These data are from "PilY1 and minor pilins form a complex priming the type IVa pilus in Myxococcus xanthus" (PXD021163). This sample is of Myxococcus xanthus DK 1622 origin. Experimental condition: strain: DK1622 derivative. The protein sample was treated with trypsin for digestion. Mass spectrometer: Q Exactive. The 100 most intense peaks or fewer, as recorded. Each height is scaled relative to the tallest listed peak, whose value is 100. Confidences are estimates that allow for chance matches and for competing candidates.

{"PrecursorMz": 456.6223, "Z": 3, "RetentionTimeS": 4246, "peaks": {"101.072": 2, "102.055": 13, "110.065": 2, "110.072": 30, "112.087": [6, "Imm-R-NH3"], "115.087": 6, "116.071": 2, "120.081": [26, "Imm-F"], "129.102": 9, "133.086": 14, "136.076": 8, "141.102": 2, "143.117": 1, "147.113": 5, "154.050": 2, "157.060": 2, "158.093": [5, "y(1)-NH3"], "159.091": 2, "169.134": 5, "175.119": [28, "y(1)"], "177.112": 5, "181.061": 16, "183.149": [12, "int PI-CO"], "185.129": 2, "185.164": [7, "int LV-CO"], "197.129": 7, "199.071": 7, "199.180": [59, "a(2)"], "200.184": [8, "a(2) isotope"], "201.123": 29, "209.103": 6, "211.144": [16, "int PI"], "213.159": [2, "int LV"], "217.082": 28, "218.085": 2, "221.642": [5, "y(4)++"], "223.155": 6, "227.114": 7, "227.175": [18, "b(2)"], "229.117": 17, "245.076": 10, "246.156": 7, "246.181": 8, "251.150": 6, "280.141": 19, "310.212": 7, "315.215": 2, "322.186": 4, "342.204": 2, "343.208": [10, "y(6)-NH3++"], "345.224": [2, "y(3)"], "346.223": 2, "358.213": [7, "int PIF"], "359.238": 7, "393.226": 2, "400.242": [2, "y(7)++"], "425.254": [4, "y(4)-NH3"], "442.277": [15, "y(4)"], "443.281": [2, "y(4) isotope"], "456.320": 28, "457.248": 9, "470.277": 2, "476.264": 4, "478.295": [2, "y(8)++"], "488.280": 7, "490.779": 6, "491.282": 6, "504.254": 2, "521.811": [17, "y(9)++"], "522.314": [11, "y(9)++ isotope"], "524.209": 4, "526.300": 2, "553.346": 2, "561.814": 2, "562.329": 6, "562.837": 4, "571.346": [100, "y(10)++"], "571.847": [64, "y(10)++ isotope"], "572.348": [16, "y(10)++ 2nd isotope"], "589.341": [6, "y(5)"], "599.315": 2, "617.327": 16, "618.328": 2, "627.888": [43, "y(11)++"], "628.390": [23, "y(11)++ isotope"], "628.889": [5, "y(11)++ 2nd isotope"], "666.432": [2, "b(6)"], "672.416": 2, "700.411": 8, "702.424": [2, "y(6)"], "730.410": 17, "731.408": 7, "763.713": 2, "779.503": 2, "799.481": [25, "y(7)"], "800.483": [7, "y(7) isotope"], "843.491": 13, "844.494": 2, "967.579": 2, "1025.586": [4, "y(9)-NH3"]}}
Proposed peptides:
- LLVSRPIFPLGR, 99%
Modified residues: none | Chemical formula: C65H110N18O14 | Calculated mass: 1366.8449 Da | Precursor error: +0.1 ppm | Matched intensity: 55% | Bonds covered: 10 of 11 | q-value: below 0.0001 | Taxon: Myxococcus xanthus | Observed mass: 1366.845 Da | Residues whose order the peaks leave open: L10-G11
Probably mixed in: DEAAHLLEEIAR (3+, m/z 456.24): b(2) 245.076, y(2) 246.156, y(3) 359.238, y(4) 488.280, b(5) 524.209, y(5) 617.327, y(6) 730.410, y(7) 843.491